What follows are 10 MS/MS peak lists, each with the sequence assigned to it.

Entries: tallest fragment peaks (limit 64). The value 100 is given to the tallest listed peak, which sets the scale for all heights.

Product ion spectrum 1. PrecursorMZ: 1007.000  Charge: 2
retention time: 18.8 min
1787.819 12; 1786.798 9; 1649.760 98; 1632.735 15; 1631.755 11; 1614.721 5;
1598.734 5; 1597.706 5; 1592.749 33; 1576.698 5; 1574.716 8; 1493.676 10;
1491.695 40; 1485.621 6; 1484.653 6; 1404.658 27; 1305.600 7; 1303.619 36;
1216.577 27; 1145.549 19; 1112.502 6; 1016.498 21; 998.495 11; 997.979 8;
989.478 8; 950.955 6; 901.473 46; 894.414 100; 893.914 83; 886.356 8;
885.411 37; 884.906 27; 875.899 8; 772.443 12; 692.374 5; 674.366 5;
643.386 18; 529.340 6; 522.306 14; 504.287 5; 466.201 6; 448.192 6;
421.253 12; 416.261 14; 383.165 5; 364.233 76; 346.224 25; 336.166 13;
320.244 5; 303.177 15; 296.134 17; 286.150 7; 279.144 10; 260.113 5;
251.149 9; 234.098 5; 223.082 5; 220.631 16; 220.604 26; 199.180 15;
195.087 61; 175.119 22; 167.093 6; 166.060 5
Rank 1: LIHGTSTSAEDEENIIQR
Probability: 0.99
Share of listed intensity explained: 85%
Species: Saccharomyces cerevisiae
Ion assignments: y1+ 175.119 | y2+ 303.177 | y3+ 416.261 | y4+ 529.340 | y5+ 643.386 | y6+ 772.443 | y7+ 901.473 | y8+ 1016.498 | y9+ 1145.549 | y10+ 1216.577 | y11+ 1303.619 | y12+ 1404.658 | y13+ 1491.695 | y14+ 1592.749 | y15+ 1649.760 | y16+ 1786.798 | y16++ 893.914 | b3+ 364.233 | b4+ 421.253 | b5+ 522.306 | b11+ 1112.502 | b14+ 1484.653 | b15+ 1597.706 | y2-NH3+ 286.150 | y14-H2O+ 1574.716 | y15-H2O+ 1631.755 | y15-NH3+ 1632.735 | y16-H2O++ 884.906 | y16-NH3++ 885.411 | b3-H2O+ 346.224 | b5-H2O+ 504.287 | b7-H2O+ 692.374 | a2+ 199.180 | precursor-H2O++ 997.979 | precursor-NH3++ 998.495 | internal HG-CO 167.093 | internal HG 195.087 | internal IH 251.149 | internal HGT 296.134 | internal HGTS 383.165 | y16++ M+1 894.414

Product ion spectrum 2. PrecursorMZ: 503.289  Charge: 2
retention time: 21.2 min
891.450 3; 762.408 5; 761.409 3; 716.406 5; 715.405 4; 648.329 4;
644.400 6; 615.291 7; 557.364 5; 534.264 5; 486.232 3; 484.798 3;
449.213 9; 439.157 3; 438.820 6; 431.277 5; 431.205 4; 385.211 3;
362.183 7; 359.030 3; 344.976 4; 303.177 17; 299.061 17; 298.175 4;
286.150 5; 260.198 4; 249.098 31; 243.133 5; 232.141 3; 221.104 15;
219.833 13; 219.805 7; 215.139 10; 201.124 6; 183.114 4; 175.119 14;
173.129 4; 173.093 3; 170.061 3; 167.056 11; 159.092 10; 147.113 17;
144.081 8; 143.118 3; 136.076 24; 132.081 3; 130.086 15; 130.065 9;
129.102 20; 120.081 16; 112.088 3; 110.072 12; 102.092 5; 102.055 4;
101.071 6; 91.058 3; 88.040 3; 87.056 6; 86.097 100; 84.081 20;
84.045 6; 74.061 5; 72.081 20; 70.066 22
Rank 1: [Gln->pyro-Glu]-QHLSPSLIK
Probability: 0.99
Share of listed intensity explained: 54%
Species: Saccharomyces cerevisiae
Ion assignments: y1+ 147.113 | y2+ 260.198 | y5+ 557.364 | y6+ 644.400 | b2+ 249.098 | b3+ 362.183 | b4+ 449.213 | y1-H2O+ 129.102 | y1-NH3+ 130.086 | b4-H2O+ 431.205 | b6-H2O+ 615.291 | a1+ 84.045 | a2+ 221.104 | internal LS-CO 173.129 | internal LS-H2O 183.114 | internal LS 201.124 | internal LSP 298.175 | internal LSPS 385.211 | imm. P 70.066 | imm. K-NH3 84.081 | imm. L/I 86.097 | imm. Q 101.071 | imm. H 110.072

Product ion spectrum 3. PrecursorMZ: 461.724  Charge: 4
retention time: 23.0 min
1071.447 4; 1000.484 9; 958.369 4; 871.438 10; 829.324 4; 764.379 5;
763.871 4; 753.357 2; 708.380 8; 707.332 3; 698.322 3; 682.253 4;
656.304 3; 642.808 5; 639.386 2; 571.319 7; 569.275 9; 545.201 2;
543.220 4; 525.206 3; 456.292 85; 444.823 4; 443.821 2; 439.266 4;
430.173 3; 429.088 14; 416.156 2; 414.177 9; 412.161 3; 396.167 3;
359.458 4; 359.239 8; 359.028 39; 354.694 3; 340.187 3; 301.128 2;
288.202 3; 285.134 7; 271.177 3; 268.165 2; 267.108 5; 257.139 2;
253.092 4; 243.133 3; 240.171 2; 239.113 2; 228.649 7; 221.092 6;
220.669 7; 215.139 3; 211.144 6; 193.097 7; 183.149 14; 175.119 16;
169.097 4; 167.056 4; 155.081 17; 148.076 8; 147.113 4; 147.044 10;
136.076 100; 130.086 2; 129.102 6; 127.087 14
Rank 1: YGPLEFHEYHDPALR
Probability: 0.99
Share of listed intensity explained: 77%
Species: Saccharomyces cerevisiae
Ion assignments: y1+ 175.119 | y2+ 288.202 | y3+ 359.239 | y4+ 456.292 | y4++ 228.649 | y5+ 571.319 | y6+ 708.380 | y6++ 354.694 | y7+ 871.438 | y8+ 1000.484 | y9++ 569.275 | y10++ 642.808 | y12++ 763.871 | b2+ 221.092 | b6+ 707.332 | y2-NH3+ 271.177 | y4-NH3+ 439.266 | y11-H2O++ 698.322 | a2+ 193.097 | internal GP-CO 127.087 | internal GP 155.081 | internal PA 169.097 | internal PL-CO 183.149 | internal PL 211.144 | internal LE-CO 215.139 | internal HE-CO 239.113 | internal LE 243.133 | internal HD 253.092 | internal FH-CO 257.139 | internal HE 267.108 | internal GPL 268.165 | internal FH 285.134 | internal YH 301.128 | internal PLE 340.187 | internal EFH-H2O 396.167 | internal HEY-H2O 412.161 | internal EFH 414.177 | internal YHD 416.156 | internal HEY 430.173 | internal EFHE 543.220 | internal EYHD 545.201 | internal PLEFHE 753.357 | imm. Y 136.076 | y12++ M+1 764.379

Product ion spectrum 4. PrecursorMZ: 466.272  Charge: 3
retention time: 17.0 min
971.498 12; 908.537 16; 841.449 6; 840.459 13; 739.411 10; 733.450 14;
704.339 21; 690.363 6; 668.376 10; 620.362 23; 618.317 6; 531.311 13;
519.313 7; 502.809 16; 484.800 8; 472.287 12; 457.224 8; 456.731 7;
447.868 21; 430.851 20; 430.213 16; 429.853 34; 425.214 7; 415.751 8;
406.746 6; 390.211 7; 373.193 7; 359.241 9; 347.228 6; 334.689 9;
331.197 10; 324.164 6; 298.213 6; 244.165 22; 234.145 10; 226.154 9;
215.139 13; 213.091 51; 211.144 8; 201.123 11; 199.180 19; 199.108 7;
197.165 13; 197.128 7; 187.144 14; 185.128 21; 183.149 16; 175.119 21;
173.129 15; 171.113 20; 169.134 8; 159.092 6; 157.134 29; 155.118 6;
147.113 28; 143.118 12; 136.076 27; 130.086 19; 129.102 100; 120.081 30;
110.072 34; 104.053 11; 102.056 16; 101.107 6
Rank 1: KLALMTAHSLSPK
Probability: 0.99
Share of listed intensity explained: 31%
Species: Saccharomyces cerevisiae
Ion assignments: y1+ 147.113 | y2+ 244.165 | y3+ 331.197 | y5+ 531.311 | y6+ 668.376 | y6++ 334.689 | y7+ 739.411 | y8+ 840.459 | y9+ 971.498 | y1-H2O+ 129.102 | y1-NH3+ 130.086 | y2-H2O+ 226.154 | a1+ 101.107 | imm. M 104.053 | imm. H 110.072

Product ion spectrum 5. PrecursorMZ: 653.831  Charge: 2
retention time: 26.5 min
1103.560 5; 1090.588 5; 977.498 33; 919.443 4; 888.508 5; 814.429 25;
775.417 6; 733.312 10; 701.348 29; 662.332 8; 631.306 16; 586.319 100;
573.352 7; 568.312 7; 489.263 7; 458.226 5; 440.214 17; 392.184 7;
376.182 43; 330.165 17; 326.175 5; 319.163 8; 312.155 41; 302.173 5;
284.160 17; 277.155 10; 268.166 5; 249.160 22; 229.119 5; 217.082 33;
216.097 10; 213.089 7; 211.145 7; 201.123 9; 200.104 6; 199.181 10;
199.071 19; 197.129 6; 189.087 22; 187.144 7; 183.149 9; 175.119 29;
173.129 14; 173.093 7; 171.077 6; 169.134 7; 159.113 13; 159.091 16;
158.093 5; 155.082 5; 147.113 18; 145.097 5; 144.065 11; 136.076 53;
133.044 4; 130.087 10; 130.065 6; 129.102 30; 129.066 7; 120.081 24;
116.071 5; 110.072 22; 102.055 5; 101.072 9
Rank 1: DTIYIDPIGGDK
Probability: 0.99
Share of listed intensity explained: 65%
Species: Saccharomyces cerevisiae
Ion assignments: y1+ 147.113 | y3+ 319.163 | y4+ 376.182 | y5+ 489.263 | y6+ 586.319 | y7+ 701.348 | y8+ 814.429 | y9+ 977.498 | y10+ 1090.588 | b2+ 217.082 | b3+ 330.165 | y1-H2O+ 129.102 | y1-NH3+ 130.087 | y6-H2O+ 568.312 | b2-H2O+ 199.071 | b3-H2O+ 312.155 | a2+ 189.087 | a3+ 302.173 | internal PI-CO 183.149 | internal ID-CO 201.123 | internal PI 211.145 | internal DP 213.089 | internal ID 229.119 | internal IY-CO 249.160 | internal PIG 268.166 | internal IY 277.155 | internal YID 392.184 | internal PIGGD 440.214 | imm. Y 136.076

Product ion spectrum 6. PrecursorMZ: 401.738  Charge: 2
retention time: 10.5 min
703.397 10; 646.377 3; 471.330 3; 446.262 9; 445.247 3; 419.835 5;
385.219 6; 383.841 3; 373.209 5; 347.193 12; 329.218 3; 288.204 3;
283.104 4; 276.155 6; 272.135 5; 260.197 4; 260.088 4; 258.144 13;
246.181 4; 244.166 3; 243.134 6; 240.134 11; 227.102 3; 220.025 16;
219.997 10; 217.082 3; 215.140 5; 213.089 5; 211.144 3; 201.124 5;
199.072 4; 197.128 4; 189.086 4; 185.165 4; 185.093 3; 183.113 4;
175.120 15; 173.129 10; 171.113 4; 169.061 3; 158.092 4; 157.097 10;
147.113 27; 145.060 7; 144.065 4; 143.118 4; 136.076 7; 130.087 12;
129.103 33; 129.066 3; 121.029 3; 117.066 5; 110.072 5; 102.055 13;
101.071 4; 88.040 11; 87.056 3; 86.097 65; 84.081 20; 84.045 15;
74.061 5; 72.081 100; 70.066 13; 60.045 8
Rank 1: VGSIVAEK
Probability: 0.99
Share of listed intensity explained: 65%
Species: Saccharomyces cerevisiae
Ion assignments: y1+ 147.113 | y2+ 276.155 | y3+ 347.193 | y4+ 446.262 | y6+ 646.377 | y7+ 703.397 | b2+ 157.097 | y1-NH3+ 130.087 | y2-H2O+ 258.144 | a2+ 129.103 | internal GS-CO 117.066 | internal VA-CO 143.118 | internal GS 145.060 | internal VA 171.113 | internal SI-CO 173.129 | internal SI-H2O 183.113 | internal SI 201.124 | imm. S 60.045 | imm. V 72.081 | imm. E-H2O 84.045 | imm. K-NH3 84.081 | imm. L/I 86.097 | imm. E 102.055

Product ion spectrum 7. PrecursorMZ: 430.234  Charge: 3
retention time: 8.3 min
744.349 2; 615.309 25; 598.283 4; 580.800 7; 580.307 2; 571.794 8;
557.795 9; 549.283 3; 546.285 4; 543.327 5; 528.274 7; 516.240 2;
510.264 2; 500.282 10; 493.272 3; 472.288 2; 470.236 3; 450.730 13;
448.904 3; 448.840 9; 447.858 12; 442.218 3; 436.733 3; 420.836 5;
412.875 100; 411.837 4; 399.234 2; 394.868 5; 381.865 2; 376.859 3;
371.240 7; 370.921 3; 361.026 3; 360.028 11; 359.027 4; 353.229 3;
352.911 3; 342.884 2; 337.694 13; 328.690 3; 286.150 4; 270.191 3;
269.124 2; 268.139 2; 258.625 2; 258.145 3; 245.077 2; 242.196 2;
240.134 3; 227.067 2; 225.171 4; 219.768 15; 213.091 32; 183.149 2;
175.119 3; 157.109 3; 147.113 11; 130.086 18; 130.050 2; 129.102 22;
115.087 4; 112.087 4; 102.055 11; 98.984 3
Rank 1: RLTEDERIEK
Probability: 0.99
Share of listed intensity explained: 39%
Species: Saccharomyces cerevisiae
Ion assignments: y1+ 147.113 | y5++ 337.694 | b2+ 270.191 | b3+ 371.240 | b4+ 500.282 | b5+ 615.309 | b6+ 744.349 | b7++ 450.730 | b9++ 571.794 | y1-H2O+ 129.102 | y1-NH3+ 130.086 | y2-H2O+ 258.145 | y5-H2O++ 328.690 | y9-H2O++ 557.795 | b3-H2O+ 353.229 | b5-NH3+ 598.283 | b7-NH3++ 442.218 | a2+ 242.196 | a4+ 472.288 | internal ERI 399.234 | internal ERIE 528.274 | imm. E 102.055 | imm. R-NH3 112.087

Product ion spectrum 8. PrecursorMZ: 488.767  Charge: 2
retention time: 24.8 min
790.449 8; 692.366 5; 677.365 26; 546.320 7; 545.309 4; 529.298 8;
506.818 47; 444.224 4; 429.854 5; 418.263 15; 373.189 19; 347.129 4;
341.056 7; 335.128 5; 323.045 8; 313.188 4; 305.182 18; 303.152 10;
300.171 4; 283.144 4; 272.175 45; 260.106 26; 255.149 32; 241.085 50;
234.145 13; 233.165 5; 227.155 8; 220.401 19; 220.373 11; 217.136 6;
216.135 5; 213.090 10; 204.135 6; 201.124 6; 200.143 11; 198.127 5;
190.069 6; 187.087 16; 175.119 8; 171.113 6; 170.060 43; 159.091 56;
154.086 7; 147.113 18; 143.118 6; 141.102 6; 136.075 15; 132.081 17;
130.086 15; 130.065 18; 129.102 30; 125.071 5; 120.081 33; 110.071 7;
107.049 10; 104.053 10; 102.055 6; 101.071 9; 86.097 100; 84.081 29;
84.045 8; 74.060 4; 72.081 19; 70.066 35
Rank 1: WIMQIASK
Probability: 0.99
Share of listed intensity explained: 45%
Species: Saccharomyces cerevisiae
Ion assignments: y1+ 147.113 | y2+ 234.145 | y3+ 305.182 | y4+ 418.263 | y5+ 546.320 | y6+ 677.365 | y7+ 790.449 | b2+ 300.171 | y1-H2O+ 129.102 | y1-NH3+ 130.086 | y2-H2O+ 216.135 | y4-NH3++ 201.124 | y5-NH3+ 529.298 | a2+ 272.175 | internal QIA 313.188 | internal IMQ 373.189 | internal MQIA 444.224 | imm. Q-NH3 84.045 | imm. K-NH3 84.081 | imm. L/I 86.097 | imm. Q 101.071 | imm. M 104.053 | imm. W 159.091

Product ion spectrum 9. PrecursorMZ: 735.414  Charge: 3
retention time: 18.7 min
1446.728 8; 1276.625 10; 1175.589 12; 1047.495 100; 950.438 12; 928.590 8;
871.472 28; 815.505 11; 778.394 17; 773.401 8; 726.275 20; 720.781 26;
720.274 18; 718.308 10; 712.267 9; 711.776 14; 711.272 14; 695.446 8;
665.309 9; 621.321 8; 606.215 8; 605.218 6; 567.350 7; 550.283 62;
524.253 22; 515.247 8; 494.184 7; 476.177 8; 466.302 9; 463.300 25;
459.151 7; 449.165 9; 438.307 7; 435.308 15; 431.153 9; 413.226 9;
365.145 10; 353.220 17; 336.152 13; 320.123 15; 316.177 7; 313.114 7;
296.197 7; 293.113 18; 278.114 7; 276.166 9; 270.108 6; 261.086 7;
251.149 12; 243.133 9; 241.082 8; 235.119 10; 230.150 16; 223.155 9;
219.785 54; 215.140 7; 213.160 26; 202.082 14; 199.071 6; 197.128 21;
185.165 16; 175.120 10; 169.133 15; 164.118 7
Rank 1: VLIHPVVGLTKPGDIDHHTR
Probability: 0.99
Share of listed intensity explained: 60%
Species: Saccharomyces cerevisiae
Ion assignments: y1+ 175.120 | y2+ 276.166 | y3+ 413.226 | y4+ 550.283 | y5+ 665.309 | y6+ 778.394 | y8+ 950.438 | y9+ 1047.495 | y9++ 524.253 | y10+ 1175.589 | y11+ 1276.625 | y13+ 1446.728 | y14++ 773.401 | y16++ 871.472 | b2+ 213.160 | b4+ 463.300 | b8+ 815.505 | b9+ 928.590 | y9-H2O++ 515.247 | a2+ 185.165 | a4+ 435.308 | internal PV-CO 169.133 | internal PV 197.128 | internal LT 215.140 | internal IH-CO 223.155 | internal TK 230.150 | internal HP 235.119 | internal IH 251.149 | internal PGD 270.108 | internal PVV 296.197 | internal PVVG 353.220 | internal PVVGL 466.302 | internal PVVGLT 567.350

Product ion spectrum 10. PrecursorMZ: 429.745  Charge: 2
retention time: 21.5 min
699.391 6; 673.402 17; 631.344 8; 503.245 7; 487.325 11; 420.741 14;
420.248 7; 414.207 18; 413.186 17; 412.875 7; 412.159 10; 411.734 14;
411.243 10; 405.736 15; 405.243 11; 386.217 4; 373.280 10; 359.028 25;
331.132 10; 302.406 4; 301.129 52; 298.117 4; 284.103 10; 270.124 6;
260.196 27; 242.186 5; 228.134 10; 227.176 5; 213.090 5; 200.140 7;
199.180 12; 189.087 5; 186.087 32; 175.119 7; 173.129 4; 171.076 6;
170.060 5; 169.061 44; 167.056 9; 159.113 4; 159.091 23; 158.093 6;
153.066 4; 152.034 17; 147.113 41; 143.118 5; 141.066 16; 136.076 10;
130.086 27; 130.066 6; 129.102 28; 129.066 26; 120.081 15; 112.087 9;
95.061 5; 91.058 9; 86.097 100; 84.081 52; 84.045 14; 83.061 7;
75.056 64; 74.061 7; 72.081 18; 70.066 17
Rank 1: GQWNIIK
Probability: 0.99
Share of listed intensity explained: 45%
Species: Saccharomyces cerevisiae
Ion assignments: y1+ 147.113 | y2+ 260.196 | y3+ 373.280 | y4+ 487.325 | y5+ 673.402 | b2+ 186.087 | y1-H2O+ 129.102 | y1-NH3+ 130.086 | y2-H2O+ 242.186 | b2-NH3+ 169.061 | a2+ 158.093 | precursor-H2O++ 420.741 | imm. Q-NH3 84.045 | imm. K-NH3 84.081 | imm. L/I 86.097 | imm. W 159.091

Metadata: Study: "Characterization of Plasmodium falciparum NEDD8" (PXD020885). Origin (species): Saccharomyces cerevisiae. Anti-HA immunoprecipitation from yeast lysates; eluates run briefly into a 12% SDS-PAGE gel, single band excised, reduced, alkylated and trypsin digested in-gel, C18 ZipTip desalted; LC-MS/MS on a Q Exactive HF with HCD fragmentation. Conditions of this sample: strain: BY4741; material: anti-HA immunoprecipitate of cell lysate; genotype: rub1 deletion expressing HA-tagged yeast Rub1; treatment: anti-HA immunoprecipitation; medium: YPD; extract: in-gel tryptic digest. Proteins were cut into peptides with trypsin. Spectra were recorded on Q Exactive HF using HCD fragmentation.